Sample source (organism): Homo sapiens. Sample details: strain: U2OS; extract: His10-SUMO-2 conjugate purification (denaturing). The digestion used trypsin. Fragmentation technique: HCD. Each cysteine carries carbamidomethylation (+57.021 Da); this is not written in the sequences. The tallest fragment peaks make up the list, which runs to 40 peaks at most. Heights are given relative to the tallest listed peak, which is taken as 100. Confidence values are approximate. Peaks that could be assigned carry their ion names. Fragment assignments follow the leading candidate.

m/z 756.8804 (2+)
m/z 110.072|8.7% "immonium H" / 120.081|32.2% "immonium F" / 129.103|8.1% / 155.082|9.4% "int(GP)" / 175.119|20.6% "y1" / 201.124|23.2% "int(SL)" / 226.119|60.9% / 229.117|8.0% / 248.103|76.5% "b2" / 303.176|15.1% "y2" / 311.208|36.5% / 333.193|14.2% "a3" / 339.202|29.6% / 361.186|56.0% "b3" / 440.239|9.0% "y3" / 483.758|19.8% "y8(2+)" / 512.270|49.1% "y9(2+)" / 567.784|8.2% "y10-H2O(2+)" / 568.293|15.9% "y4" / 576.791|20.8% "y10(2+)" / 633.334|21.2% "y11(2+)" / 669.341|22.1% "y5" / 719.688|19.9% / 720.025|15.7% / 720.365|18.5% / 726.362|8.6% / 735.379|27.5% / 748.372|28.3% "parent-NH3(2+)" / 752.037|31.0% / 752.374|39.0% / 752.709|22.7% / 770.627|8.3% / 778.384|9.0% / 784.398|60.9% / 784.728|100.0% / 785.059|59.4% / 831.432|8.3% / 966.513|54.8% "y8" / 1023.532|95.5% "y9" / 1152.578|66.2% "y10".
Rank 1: [Carbamyl]-GFIEGPSLTQHQR (prob. 99%)
PTMs: carbamylation on the N-terminus
Theoretical neutral mass: 1511.7481 Da
Bond coverage: 9 of 12
Stretches of unproven order: G1-F2, P6-L8